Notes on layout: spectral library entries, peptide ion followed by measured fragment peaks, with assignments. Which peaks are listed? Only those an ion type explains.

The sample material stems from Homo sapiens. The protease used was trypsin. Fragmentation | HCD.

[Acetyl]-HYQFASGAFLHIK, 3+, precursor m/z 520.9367
m/z:110.071, h:18, ion:imm. H
m/z:120.081, h:100, ion:imm. F
m/z:130.086, h:6, ion:y1-NH3
m/z:145.061, h:7, ion:int(SG)
m/z:147.113, h:9, ion:y1
m/z:152.082, h:19, ion:a1
m/z:180.078, h:3, ion:b1
m/z:223.156, h:7, ion:int(LH-CO)
m/z:236.105, h:5, ion:b3++
m/z:251.151, h:13, ion:int(LH)
m/z:260.197, h:8, ion:y2
m/z:309.639, h:8, ion:b4++
m/z:315.146, h:4, ion:a2
m/z:325.134, h:6, ion:b2-H2O
m/z:329.209, h:8, ion:y5++
m/z:343.139, h:14, ion:b2
m/z:364.236, h:5, ion:int(LHI)
m/z:379.669, h:5, ion:b6-H2O++
m/z:388.675, h:6, ion:b6++
m/z:393.241, h:9, ion:y7++
m/z:397.256, h:31, ion:y3
m/z:398.222, h:8, ion:int(FLH)
m/z:408.183, h:6, ion:b7-H2O++
m/z:436.758, h:10, ion:y8++
m/z:453.193, h:10, ion:b3-H2O
m/z:471.199, h:81, ion:b3
m/z:510.340, h:19, ion:y4
m/z:618.269, h:42, ion:b4
m/z:657.413, h:21, ion:y5
m/z:689.317, h:10, ion:b5
m/z:785.469, h:24, ion:y7
m/z:815.358, h:6, ion:b7-H2O
m/z:872.501, h:42, ion:y8
P(correct): 0.99

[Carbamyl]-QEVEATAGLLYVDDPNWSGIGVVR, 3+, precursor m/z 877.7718
m/z:212.103, h:12, ion:int(PN)
m/z:263.138, h:19, ion:int(YV)
m/z:274.187, h:16, ion:y2
m/z:284.087, h:17, ion:b2-NH3
m/z:301.114, h:64, ion:b2
m/z:328.113, h:12, ion:int(DDP)
m/z:372.188, h:10, ion:a3
m/z:383.154, h:15, ion:b3-NH3
m/z:400.183, h:40, ion:b3
m/z:430.276, h:33, ion:y4
m/z:529.223, h:29, ion:b4
m/z:542.798, h:29, ion:y10++
m/z:600.263, h:15, ion:b5
m/z:600.383, h:27, ion:y6
m/z:683.295, h:20, ion:b6-H2O
m/z:687.414, h:46, ion:y7
m/z:701.310, h:15, ion:b6
m/z:755.319, h:10, ion:b7-NH3
m/z:829.367, h:32, ion:b8
m/z:873.494, h:20, ion:y8
m/z:942.451, h:14, ion:b9
m/z:987.537, h:12, ion:y9
m/z:1084.587, h:100, ion:y10
m/z:1199.613, h:28, ion:y11
m/z:1314.642, h:55, ion:y12
m/z:1413.709, h:35, ion:y13
m/z:1576.775, h:33, ion:y14
m/z:1689.853, h:11, ion:y15
P(correct): 0.99